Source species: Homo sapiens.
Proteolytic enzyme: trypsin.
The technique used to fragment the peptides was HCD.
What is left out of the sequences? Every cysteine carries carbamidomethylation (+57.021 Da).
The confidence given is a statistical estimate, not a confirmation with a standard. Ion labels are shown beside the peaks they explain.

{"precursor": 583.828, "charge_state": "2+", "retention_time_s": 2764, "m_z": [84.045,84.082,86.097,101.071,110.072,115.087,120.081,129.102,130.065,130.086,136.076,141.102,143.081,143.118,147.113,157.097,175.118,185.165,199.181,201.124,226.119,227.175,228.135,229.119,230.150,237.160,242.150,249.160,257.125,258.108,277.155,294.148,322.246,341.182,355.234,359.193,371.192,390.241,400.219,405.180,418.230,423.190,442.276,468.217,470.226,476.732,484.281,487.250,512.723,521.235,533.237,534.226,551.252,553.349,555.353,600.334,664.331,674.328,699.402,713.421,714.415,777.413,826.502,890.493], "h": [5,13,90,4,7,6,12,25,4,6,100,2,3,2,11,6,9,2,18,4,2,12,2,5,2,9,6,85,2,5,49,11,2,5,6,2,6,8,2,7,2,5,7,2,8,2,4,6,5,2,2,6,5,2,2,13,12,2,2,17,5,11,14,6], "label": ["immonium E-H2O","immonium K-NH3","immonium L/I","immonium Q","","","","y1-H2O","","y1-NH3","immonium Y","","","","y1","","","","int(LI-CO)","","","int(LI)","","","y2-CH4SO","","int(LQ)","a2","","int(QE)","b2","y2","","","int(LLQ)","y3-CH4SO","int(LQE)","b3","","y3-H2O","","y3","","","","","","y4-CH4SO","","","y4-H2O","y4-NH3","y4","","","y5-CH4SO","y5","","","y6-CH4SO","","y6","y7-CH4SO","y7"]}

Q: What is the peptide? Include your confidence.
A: YLILLQEM[+15.9949]K
Certainty: 99%
Competing matches: n/a

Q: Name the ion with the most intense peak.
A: The signal at m/z 136.076 corresponds to immonium Y, namely the immonium ion of tyrosine.

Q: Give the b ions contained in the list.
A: b2 and b3.

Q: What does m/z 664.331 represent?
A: The signal at m/z 664.331 corresponds to y5, namely the last 5 residues (LQEMK), charge 1+.